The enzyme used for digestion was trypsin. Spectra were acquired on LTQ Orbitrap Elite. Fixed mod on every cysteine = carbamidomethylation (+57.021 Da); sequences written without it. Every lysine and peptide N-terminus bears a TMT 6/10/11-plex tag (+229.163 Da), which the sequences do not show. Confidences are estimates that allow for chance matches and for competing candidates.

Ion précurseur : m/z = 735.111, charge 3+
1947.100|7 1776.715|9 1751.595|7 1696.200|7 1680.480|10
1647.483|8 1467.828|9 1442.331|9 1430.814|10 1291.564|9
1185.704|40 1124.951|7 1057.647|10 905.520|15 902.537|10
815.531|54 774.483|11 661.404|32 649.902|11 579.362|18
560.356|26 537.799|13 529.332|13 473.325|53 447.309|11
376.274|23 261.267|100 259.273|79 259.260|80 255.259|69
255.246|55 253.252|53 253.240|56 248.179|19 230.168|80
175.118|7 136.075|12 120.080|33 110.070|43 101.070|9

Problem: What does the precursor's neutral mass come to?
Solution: Evaluating 3 × (m/z − 1.00728) gives 2202.311 Da.

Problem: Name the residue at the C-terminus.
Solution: K (lysine).

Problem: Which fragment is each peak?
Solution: 101.070: immonium Q; 230.168: whole tag; 376.274: y(1); 473.325: y(2); 529.332: b(5) 2+; 560.356: y(3); 649.902: b(7) 2+; 661.404: y(4); 774.483: y(5); 815.531: b(3); 905.520: y(6); 1057.647: b(5); 1185.704: b(6)

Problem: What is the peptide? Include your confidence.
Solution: IKDIEQLMLTSPK, probability 99%